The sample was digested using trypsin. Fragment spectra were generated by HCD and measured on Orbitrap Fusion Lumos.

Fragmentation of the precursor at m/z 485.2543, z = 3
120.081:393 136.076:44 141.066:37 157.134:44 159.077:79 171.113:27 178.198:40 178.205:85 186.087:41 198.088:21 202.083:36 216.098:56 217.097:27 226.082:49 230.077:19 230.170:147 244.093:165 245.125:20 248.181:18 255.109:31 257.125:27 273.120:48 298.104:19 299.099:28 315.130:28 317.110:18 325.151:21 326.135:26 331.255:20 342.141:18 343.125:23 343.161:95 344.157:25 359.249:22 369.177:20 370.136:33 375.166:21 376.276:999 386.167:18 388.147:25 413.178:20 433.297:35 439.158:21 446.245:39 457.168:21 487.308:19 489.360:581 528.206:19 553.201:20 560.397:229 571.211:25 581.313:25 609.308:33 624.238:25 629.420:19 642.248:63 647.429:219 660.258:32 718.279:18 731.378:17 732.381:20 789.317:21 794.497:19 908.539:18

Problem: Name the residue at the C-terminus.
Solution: Lysine, written K.

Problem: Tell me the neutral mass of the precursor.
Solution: It comes to 1452.741 Da, via (m/z − 1.00728) × 3.

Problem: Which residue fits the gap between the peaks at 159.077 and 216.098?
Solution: The spacing of 57.021 matches glycine (G), whose residue mass is 57.021.

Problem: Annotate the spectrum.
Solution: y1 +K(+229.16) 376.276, y2 +I 489.360, y3 +A 560.397, y4 +S 647.429, y5 +F 794.497, y7 +GG 908.539, b2 +AS 159.077, b3 +G 216.098, b4 +G 273.120, b5 +A 344.157, b9 660.258, y1-NH3 359.249, y4-H2O 629.420, b2-H2O 141.066, b3-H2O 198.088, b4-H2O 255.109, b6-H2O 413.178, b7-H2O 528.206, b9-H2O 642.248, b10-H2O 789.317, a4 245.125, int(GGA) 186.087, int(SGG) 202.083, int(DGG) 230.077, int(SDGG) 317.110, Imm-F 120.081, cleaved tag 230.170

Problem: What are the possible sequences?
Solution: ASGGASDGGFSAIK(+229.16) 99%